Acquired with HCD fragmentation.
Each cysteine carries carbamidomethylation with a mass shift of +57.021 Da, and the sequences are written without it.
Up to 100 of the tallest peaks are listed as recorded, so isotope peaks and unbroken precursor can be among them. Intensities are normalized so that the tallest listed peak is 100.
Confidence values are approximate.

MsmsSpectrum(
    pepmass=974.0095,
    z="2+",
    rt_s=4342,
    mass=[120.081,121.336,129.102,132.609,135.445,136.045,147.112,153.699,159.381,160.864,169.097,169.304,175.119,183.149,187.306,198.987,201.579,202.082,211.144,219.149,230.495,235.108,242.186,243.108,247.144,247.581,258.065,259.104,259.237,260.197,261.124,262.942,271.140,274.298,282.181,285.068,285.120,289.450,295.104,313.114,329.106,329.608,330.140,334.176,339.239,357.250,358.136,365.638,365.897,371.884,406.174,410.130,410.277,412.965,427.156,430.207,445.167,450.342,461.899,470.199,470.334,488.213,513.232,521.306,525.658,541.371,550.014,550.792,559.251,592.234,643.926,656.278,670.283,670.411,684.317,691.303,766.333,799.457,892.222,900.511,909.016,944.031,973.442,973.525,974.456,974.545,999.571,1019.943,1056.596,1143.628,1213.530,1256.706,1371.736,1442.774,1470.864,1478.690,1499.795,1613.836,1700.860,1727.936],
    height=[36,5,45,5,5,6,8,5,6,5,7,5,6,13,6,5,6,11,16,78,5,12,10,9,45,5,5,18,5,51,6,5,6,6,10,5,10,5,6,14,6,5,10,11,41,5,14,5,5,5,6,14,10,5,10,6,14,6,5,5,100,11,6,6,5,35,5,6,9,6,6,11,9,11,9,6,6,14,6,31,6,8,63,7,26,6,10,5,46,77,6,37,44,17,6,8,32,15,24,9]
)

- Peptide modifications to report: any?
  No reportable modification.

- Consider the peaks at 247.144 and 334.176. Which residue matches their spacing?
  The residue mass of serine (S) is 87.032, which matches the gap of 87.032.

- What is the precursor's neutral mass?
  Multiplying (m/z − 1.00728) by 2 gives a neutral mass of 1946.004 Da.

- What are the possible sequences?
  * VFSNGADLSGVTEEAPLKL (high, 99%)

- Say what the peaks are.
  470.334 -> y4 | 219.149 -> a2 | 1143.628 -> y11 | 260.197 -> y2 | 1056.596 -> y10 | 247.144 -> b2 | 1371.736 -> y13 | 339.239 -> int(PLK) | 1256.706 -> y12 | 120.081 -> immonium F | 541.371 -> y5 | 1499.795 -> y15 | 900.511 -> y8 | 1700.860 -> y17 | 259.104 -> int(SNG) | 1442.774 -> y14 | 211.144 -> int(PL) | 1613.836 -> y16 | 358.136 -> int(NGAD) | 799.457 -> y7 | 183.149 -> int(PL-CO) | 235.108 -> int(FS) | 334.176 -> b3 | 670.411 -> y6 | 202.082 -> int(SN) | 488.213 -> b5-NH3 | 242.186 -> y2-H2O | 999.571 -> y9 | 410.277 -> int(APLK) | 330.140 -> int(SNGA) | 282.181 -> int(APL) | 243.108 -> int(NGA) | 559.251 -> b6-NH3 | 169.097 -> int(AP) | 691.303 -> b7 | 430.207 -> b4-H2O | 406.174 -> int(FSNG)

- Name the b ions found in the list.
  b2, b3 and b7.

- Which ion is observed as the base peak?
  The peak at m/z 470.334 belongs to y4, i.e. the last 4 residues (PLKL), charge 1+.

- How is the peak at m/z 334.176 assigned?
  That's b3 at m/z 334.176, in other words the first 3 residues (VFS), charge 1+.